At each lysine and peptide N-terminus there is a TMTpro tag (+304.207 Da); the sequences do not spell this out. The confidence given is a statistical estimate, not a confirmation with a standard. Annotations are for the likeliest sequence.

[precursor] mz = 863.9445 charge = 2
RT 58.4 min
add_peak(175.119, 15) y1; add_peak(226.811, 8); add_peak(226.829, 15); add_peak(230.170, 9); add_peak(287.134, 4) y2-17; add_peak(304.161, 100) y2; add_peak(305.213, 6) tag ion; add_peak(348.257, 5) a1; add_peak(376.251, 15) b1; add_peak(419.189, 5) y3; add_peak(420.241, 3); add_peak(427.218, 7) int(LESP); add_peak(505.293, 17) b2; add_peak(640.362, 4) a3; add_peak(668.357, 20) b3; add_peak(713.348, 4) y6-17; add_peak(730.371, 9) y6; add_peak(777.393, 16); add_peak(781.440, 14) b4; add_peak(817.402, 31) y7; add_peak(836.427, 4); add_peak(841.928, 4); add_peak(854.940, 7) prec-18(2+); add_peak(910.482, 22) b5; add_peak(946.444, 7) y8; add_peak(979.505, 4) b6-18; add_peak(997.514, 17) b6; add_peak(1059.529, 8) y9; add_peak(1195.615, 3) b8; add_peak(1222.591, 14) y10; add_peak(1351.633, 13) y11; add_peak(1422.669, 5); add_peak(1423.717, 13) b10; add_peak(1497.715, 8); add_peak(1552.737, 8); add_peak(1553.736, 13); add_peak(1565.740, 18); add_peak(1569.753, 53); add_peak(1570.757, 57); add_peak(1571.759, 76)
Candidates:
* AEYLESPTIDER	confident
Mods: only the fixed ones
Calculated monoisotopic mass: 1725.8746 Da
Precursor mass error: -0.1 ppm
Matched intensity: 55%
Cleavages seen: 10 of 11
Order taken from the database: P7-T8

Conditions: Proteins were subjected to digestion with trypsin. Instrument: Orbitrap Fusion Lumos.